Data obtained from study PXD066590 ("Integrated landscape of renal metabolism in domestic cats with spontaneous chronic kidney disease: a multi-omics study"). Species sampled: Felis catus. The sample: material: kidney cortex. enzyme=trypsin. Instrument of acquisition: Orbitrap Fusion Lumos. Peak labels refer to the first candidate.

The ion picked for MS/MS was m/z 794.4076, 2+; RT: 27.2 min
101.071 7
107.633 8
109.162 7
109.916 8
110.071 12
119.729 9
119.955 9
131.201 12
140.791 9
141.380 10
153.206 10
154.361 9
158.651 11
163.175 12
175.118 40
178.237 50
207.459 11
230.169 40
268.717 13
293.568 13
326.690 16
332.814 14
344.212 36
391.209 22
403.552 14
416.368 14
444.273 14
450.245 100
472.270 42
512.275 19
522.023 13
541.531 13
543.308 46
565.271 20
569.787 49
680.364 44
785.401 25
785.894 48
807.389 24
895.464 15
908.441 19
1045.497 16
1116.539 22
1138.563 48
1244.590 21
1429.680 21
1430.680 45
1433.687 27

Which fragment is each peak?
y3+ 450.245
b8++ 569.787
b8+ 1138.563
prec-NH3++ 785.894
b3+ 543.308
b4+ 680.364
b2+ 472.270
intact tag 230.169
y1+ 175.118
b1+ 344.212
prec-H2O++ 785.401
y6+ 807.389
y9+ 1116.539
b5++ 391.209
y10+ 1244.590
y4+ 565.271
b7++ 512.275
y7+ 908.441
y8+ 1045.497
a2+ 444.273
imm. H 110.071
imm. Q 101.071

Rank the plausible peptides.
{"(+229.16)-NQAHTLEDFQR": 0.99}

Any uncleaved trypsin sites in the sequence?
None present.

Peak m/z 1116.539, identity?
Peak m/z 1116.539 -> y9+: the last 9 residues (AHTLEDFQR), charge 1+.

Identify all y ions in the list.
y1, y3, y4, y6, y7, y8, y9 and y10.

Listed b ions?
b1, b2, b3, b4, b5, b7 and b8.